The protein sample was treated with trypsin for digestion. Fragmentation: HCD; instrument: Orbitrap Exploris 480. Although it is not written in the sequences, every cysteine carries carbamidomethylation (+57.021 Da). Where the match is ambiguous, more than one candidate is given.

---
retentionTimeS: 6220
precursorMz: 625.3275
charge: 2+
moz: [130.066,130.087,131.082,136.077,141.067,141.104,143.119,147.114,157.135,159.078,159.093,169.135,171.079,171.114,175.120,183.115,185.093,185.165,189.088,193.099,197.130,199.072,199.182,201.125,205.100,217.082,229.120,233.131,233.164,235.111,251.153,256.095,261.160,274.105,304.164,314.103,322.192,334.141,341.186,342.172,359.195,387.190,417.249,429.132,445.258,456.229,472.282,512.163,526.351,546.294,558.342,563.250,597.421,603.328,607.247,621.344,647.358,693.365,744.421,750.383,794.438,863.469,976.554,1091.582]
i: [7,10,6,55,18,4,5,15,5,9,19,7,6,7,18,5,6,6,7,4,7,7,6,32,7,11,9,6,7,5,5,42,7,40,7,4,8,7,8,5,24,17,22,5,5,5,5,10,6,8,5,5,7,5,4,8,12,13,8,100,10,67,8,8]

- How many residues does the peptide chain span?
  11 amino acid residues.

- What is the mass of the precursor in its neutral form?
  1248.640 Da [(m/z − 1.00728) × 2].

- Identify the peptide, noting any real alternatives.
  GTDILGFEIRE (99%)

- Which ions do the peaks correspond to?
  304.164 is y2 | 417.249 is y3 | 546.294 is y4 | 693.365 is y5 | 750.383 is y6 | 863.469 is y7 | 976.554 is y8 | 1091.582 is y9 | 159.078 is b2 | 274.105 is b3 | 387.190 is b4 | 141.067 is b2-H2O | 256.095 is b3-H2O | 131.082 is a2 | 359.195 is a4 | 143.119 is LG-CO internal | 171.114 is LG internal | 189.088 is TD-CO internal | 199.072 is TD-H2O internal | 201.125 is DI-CO internal | 205.100 is GF internal | 217.082 is TD internal | 229.120 is DI internal | 334.141 is GFE internal

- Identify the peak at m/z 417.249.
  Peak m/z 417.249 -> y3: the last 3 residues (IRE), charge 1+.

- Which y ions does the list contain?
  y2, y3, y4, y5, y6, y7, y8 and y9.

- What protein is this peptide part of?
  Nuclear pore complex protein (101743073, A0A8R2AK45), residues 828 to 838.